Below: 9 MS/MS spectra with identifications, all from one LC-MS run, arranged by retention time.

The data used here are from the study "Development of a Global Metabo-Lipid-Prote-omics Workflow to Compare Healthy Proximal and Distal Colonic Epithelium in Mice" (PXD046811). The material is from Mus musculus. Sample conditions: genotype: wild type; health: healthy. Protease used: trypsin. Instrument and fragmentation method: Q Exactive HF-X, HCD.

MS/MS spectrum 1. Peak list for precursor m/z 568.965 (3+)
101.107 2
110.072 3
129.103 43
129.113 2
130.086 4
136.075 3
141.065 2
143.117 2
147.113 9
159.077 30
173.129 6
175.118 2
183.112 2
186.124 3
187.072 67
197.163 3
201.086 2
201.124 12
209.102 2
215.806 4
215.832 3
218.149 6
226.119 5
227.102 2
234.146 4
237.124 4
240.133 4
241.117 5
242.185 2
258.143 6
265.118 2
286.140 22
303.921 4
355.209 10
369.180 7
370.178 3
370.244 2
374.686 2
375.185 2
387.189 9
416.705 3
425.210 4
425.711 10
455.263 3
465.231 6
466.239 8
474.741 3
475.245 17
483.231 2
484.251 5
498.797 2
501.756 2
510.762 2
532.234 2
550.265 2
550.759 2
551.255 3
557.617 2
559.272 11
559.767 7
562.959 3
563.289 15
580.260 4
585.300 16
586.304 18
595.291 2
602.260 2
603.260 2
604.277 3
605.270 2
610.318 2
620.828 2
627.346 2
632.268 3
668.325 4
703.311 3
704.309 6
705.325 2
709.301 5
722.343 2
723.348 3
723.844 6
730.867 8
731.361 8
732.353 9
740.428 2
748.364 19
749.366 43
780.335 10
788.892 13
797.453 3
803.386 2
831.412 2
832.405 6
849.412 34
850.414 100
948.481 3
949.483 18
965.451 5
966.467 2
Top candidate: KLQEQLGKAEDGSSSK, 99%
Cleavages seen: 12 of 15
Ion assignments:
- a1, 101.107
- y1-H2O, 129.103
- y1-NH3, 130.086
- y1, 147.113
- y2, 234.146
- b2, 242.185
- b3, 370.244
- y5, 465.231
- y10++, 483.231
- b9++, 498.797
- prec-H2O+++, 562.959
- prec-NH3+++, 563.289
- y6, 580.260
- y12-NH3++, 595.291
- b5-NH3, 610.318
- b11++, 620.828
- b5, 627.346
- y13++, 668.325
- y7, 709.301
- y14-H2O++, 723.348
- y14-NH3++, 723.844
- y14++, 732.353
- b6, 740.428
- y8, 780.335
- y15++, 788.892
- b7, 797.453
- y10, 965.451
Probably mixed in: DAVTYTEHAK/2 at m/z 567.78, with b2 187.072, y2 218.149, b3 286.140, y3 355.209, b4 387.189, y4 484.251, y5 585.300, y6 748.364, y7 849.412, y8 948.481

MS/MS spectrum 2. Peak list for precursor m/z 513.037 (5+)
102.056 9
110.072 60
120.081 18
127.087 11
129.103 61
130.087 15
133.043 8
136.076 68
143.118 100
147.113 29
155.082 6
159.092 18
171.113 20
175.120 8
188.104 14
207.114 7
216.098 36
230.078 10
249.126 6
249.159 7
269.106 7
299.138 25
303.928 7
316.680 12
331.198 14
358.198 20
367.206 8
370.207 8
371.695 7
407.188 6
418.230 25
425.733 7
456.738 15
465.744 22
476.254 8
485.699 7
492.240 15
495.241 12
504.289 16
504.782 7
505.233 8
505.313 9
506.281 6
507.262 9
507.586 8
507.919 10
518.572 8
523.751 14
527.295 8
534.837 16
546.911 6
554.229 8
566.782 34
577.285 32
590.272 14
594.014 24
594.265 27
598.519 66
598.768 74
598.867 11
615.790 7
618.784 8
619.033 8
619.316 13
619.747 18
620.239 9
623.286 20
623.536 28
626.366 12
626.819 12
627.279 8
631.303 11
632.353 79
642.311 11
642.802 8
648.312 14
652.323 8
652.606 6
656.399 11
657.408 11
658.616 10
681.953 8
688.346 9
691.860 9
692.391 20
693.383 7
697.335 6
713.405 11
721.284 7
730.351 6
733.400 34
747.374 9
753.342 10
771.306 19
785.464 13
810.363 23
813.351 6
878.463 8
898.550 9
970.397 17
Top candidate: AVGRLEAVSHTSDMHC(cam)GYGDSPSK, 99%
Cleavages seen: 13 of 23
Ion assignments:
- imm. E, 102.056
- imm. H, 110.072
- y1-H2O, 129.103
- y1-NH3, 130.087
- imm. C(cam), 133.043
- imm. Y, 136.076
- a2, 143.118
- y1, 147.113
- b2, 171.113
- b5++, 249.159
- y3, 331.198
- b4-NH3, 367.206
- y4, 418.230
- y9++, 485.699
- y10++, 554.229
- y6, 590.272
- y11++, 619.747
- b6, 626.366
- y7, 753.342
- y14++, 771.306
- y8, 810.363
- y9, 970.397

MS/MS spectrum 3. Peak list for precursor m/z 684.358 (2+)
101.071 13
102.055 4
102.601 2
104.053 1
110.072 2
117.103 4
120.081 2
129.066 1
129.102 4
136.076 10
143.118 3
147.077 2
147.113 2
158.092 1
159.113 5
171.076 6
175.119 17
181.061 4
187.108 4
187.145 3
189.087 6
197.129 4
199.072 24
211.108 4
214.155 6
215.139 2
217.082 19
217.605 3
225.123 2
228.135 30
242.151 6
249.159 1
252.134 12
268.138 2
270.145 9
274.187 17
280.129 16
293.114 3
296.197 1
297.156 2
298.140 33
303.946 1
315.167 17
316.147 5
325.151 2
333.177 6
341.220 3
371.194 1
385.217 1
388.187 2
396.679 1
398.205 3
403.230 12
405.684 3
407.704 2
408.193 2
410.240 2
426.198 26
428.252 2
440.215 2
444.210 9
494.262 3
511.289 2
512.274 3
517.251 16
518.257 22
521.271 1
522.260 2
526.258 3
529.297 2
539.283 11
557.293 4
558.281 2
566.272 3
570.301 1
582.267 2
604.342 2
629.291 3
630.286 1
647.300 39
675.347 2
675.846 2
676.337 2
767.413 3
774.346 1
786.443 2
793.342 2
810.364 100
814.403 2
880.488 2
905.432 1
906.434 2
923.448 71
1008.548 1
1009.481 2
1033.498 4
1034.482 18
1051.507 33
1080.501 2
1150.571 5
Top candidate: (pyro)-QRGGAEGELQALR, 90%
Cleavages seen: 5 of 12
Ion assignments:
- imm. Q, 101.071
- imm. E, 102.055
- y1-NH3, 158.092
- y1, 175.119
- b2, 268.138
- y7-NH3++, 385.217
- b6, 582.267
- prec-H2O++, 675.347
- prec-NH3++, 675.846
- y7, 786.443
- b10, 1009.481
- b11, 1080.501
Probably mixed in: ESVQLYEDEVR/2 at m/z 683.83, with b2 217.082, y2 274.187, y3 403.230, b4 444.210, y4 518.257, b5 557.293, y5 647.300, y6 810.364, y7 923.448, y8 1051.507, y9 1150.571

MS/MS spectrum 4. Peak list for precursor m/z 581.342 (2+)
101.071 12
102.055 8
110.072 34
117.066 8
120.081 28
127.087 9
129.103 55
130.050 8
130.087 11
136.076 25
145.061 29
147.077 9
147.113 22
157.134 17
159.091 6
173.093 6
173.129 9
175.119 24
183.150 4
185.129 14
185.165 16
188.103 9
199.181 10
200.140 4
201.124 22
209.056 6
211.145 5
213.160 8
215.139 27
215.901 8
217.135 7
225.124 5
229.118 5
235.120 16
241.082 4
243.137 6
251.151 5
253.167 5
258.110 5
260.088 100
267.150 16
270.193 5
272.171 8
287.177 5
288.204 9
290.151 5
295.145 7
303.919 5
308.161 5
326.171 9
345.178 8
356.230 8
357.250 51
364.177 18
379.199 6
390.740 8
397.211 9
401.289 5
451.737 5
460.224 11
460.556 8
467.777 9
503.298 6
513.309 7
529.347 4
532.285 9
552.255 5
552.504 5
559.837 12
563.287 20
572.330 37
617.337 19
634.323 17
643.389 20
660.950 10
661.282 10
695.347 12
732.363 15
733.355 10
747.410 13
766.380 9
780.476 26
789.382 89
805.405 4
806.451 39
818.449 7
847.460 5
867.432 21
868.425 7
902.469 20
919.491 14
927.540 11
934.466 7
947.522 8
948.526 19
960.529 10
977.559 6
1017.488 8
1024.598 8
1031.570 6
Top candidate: KSYRPELIR, 90%
Cleavages seen: 4 of 8
Ion assignments:
- imm. E, 102.055
- imm. Y, 136.076
- y1, 175.119
- y2-H2O, 270.193
- y2, 288.204
- b5-NH3++, 308.161
- b3, 379.199
- y3, 401.289
- y4-NH3, 513.309
- prec-H2O++, 572.330
Probably mixed in: SGDLGDMEPLK/2 at m/z 581.28, with b2 145.061, y1 147.113, b3 260.088, y3 357.250, y5 617.337, y6 732.363, y7 789.382, y8 902.469, y9 1017.488

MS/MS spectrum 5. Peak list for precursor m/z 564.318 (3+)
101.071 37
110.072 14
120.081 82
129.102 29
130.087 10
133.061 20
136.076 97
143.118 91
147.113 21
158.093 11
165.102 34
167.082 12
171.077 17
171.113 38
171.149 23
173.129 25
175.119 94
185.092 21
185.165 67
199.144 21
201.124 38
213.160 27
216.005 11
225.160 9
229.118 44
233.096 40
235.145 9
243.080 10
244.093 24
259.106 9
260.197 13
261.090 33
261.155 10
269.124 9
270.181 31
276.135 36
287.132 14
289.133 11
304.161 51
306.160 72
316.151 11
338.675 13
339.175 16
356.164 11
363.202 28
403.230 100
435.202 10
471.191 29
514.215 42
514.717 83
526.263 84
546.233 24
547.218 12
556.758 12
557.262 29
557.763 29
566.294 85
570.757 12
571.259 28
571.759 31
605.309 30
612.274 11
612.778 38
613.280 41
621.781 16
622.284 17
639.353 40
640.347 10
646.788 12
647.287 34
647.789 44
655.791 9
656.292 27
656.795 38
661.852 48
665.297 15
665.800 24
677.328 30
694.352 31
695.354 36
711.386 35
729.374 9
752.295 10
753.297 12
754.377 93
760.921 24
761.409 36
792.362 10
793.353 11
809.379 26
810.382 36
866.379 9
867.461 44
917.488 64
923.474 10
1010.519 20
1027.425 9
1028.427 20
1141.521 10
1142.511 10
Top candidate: GIVVLAQSYKENEIK, 99%
Cleavages seen: 7 of 14
Ion assignments:
- imm. Q, 101.071
- y1-H2O, 129.102
- y1-NH3, 130.087
- imm. Y, 136.076
- a2, 143.118
- y1, 147.113
- b2, 171.113
- y2, 260.197
- b3, 270.181
- y10++, 605.309
- y11++, 661.852
- y12++, 711.386
- y13++, 760.921
- y8, 1010.519
Probably mixed in: FQSSHHSTDITSLDQYVER/4 at m/z 563.27, with y1 175.119, b2 276.135, y2 304.161, y3 403.230, y4 566.294, y5 694.352, y6 809.379, b9 1027.425

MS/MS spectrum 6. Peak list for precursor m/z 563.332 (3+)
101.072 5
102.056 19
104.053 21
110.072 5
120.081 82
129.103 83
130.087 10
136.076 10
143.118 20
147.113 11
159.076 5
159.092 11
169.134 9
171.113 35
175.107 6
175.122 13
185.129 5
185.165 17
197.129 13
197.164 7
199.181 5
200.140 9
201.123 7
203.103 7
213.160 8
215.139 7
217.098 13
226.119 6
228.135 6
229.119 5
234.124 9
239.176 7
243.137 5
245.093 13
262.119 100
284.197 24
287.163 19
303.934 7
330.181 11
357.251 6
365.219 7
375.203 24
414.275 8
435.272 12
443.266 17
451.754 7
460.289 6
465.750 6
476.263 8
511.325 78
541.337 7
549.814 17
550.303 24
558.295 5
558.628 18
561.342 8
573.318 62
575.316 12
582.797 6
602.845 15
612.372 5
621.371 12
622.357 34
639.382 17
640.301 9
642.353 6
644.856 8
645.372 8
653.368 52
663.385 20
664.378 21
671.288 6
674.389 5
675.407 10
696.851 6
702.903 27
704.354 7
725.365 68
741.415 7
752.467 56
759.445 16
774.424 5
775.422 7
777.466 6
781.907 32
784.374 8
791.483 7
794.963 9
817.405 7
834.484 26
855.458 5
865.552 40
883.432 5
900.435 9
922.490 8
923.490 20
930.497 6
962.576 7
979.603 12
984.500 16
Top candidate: VALVTGANKGIGFAITR, 99%
Cleavages seen: 13 of 16
Ion assignments:
- imm. F, 120.081
- a2, 143.118
- b2, 171.113
- y1, 175.122
- internal GIG, 228.135
- b3, 284.197
- y4-NH3, 443.266
- y4, 460.289
- b6, 541.337
- y12++, 602.845
- b7, 612.372
- y13-NH3++, 644.856
- y13++, 653.368
- y6, 664.378
- y14++, 702.903
- y15++, 759.445
- y7, 777.466
- y16++, 794.963
- y8, 834.484
- y9, 962.576
Probably mixed in: FNIIQPGPIK/2 at m/z 563.84, with y1 147.113, b2 262.119, y3 357.251, b3 375.203, y4 414.275, y5 511.325, y6 639.382, y7 752.467, y8 865.552

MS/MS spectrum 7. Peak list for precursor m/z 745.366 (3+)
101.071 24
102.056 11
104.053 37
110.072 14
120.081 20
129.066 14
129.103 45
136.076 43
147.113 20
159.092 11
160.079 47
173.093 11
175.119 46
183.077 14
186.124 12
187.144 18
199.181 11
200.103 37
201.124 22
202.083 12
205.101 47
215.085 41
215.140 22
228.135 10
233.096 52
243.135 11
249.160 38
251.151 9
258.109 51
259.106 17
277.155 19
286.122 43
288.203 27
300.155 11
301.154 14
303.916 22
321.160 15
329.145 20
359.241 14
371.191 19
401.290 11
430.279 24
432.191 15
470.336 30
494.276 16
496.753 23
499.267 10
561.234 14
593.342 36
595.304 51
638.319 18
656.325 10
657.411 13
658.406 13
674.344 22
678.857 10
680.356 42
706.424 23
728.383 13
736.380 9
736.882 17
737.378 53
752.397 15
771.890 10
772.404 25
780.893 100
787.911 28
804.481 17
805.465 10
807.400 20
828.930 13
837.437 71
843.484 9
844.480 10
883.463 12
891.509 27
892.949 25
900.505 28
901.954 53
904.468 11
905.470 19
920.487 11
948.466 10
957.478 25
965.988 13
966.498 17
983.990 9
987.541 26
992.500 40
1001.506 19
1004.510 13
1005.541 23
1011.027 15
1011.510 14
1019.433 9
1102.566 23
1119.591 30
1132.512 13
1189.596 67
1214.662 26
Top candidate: MTAQELSNGISDSGHLYAALR, 99%
Cleavages seen: 18 of 20
Ion assignments:
- imm. Q, 101.071
- imm. E, 102.056
- imm. M, 104.053
- imm. H, 110.072
- imm. Y, 136.076
- internal TA, 173.093
- y1, 175.119
- internal AQ, 200.103
- internal LS, 201.124
- internal SN, 202.083
- a2, 205.101
- b2-H2O, 215.085
- internal EL-CO, 215.140
- b2, 233.096
- internal EL, 243.135
- internal LY-CO, 249.160
- internal HL, 251.151
- internal QE, 258.109
- internal SNG, 259.106
- internal LY, 277.155
- b3-H2O, 286.122
- y2, 288.203
- internal TAQ, 301.154
- internal AQE, 329.145
- y3, 359.241
- internal QEL, 371.191
- y4, 430.279
- b4, 432.191
- y9++, 494.276
- b5, 561.234
- y5, 593.342
- y11++, 595.304
- y13++, 680.356
- y6, 706.424
- y14++, 737.378
- y15-H2O++, 771.890
- y15++, 780.893
- y16-NH3++, 828.930
- y16++, 837.437
- y7, 843.484
- y17-H2O++, 892.949
- y8, 900.505
- y17++, 901.954
- y18-NH3++, 957.478
- y18++, 965.988
- y9, 987.541
- y19-H2O++, 992.500
- y19++, 1001.506
- y10, 1102.566
- y11, 1189.596

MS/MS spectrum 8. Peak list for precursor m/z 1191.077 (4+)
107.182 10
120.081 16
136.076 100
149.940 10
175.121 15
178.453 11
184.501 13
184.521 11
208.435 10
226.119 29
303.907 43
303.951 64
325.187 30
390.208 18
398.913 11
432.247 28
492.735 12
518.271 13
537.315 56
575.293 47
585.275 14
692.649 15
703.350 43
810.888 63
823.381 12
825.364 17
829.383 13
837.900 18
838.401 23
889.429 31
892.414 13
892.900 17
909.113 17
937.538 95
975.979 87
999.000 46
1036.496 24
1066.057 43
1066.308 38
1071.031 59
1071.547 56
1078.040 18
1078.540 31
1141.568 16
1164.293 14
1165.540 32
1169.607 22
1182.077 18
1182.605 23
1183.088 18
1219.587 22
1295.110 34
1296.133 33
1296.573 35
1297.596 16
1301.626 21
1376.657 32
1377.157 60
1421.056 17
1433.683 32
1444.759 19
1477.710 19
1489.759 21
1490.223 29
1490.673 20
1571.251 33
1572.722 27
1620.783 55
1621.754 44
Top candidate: KNEELGQLYQDQEVPKPEYWGGYILYPQVMEFWQGQTNR, 90%
Cleavages seen: 15 of 38
Ion assignments:
- imm. F, 120.081
- imm. Y, 136.076
- y1, 175.121
- b2-NH3, 226.119
- internal PQV, 325.187
- y3, 390.208
- y4, 518.271
- y5, 575.293
- internal PQVME, 585.275
- y6, 703.350
- y13++, 810.888
- b14-NH3++, 829.383
- b14++, 837.900
- b14++ 13C, 838.401
- y7, 889.429
- y14++, 892.414
- b17++, 999.000
- y8, 1036.496
- y17-H2O++, 1078.040
- y17-H2O++ 13C, 1078.540
- y9, 1165.540
- b22++, 1295.110
- y10, 1296.573
- b11-NH3, 1301.626
- b23++, 1376.657
- b23++ 13C, 1377.157
- b25++, 1489.759
- b26++, 1571.251
- y13, 1620.783

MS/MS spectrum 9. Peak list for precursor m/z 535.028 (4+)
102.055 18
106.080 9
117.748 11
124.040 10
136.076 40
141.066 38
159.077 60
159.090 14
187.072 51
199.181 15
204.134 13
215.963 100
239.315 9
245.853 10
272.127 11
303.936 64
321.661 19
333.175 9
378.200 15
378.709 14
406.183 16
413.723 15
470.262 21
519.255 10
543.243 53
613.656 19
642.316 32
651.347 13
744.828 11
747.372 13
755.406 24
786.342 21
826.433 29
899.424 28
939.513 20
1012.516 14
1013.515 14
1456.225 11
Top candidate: GELSGHFEDLLLAIVHC(cam)AR, 90%
Cleavages seen: 7 of 18
Ion assignments:
- imm. E, 102.055
- a2, 159.077
- b2, 187.072
- y4++, 272.127
- y5++, 321.661
- y6++, 378.200
- y3, 406.183
- y7++, 413.723
- y8++, 470.262
- y4, 543.243
- y5, 642.316
- y6, 755.406
- y7, 826.433
- y8, 939.513